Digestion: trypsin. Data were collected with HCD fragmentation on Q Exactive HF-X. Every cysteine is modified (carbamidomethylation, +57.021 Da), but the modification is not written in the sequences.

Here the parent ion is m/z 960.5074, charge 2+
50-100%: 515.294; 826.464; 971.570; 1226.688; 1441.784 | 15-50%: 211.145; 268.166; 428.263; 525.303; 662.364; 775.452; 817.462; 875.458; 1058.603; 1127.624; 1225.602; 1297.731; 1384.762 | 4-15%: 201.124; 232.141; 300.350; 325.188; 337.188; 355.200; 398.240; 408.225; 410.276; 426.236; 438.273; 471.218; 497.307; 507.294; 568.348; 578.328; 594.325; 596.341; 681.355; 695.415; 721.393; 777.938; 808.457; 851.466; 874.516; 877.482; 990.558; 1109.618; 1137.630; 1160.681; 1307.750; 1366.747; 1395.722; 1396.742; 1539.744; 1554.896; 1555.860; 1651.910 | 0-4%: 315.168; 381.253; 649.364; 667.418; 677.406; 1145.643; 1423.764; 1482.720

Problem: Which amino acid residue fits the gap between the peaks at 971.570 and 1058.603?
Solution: The two peaks differ by 87.033; this matches serine (S), residue mass 87.032.

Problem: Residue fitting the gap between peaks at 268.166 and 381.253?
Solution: A difference of 113.087 is observed; it matches leucine or isoleucine (L/I), residue mass 113.084.

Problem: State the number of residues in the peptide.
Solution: It contains 19 residues.

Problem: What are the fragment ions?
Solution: y2 +GR 232.14, y4 +PV 428.26, y5 +S 515.29, y6 +F 662.36, y7 +L 775.45, y8 +V 874.52, y9 +P 971.57, y10 +S 1058.60, y11 +S(+79.97) 1225.60, y17++ 875.46, b3 +GLP 268.17, b4 +L 381.25, b5 +G 438.27, b6 +S 525.30, b7 +A 596.34, b8 +V 695.42, y11-H3PO4 1127.62, y12-H3PO4 1226.69, y13-H3PO4 1297.73, y13-H3PO4++ 649.36, y14-H3PO4 1384.76, y15-H3PO4 1441.78, y15-H3PO4++ 721.39, y16-H3PO4++ 777.94, y17-H3PO4 1651.91, y17-H3PO4++ 826.46, b6-H2O 507.29, b7-H2O 578.33, b8-H2O 677.41, b10-H3PO4 851.47, b13-H3PO4 1160.68, b14-H3PO4 1307.75, a5 410.28, a6 497.31, a7 568.35, a8 667.42, int LP 211.15, int GSAV 315.17, int PLGS 355.20, int PLGSA 426.24

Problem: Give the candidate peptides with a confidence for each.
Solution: GLPLGSAVS(+79.97)SPVLFSPVGR [secure, 98%]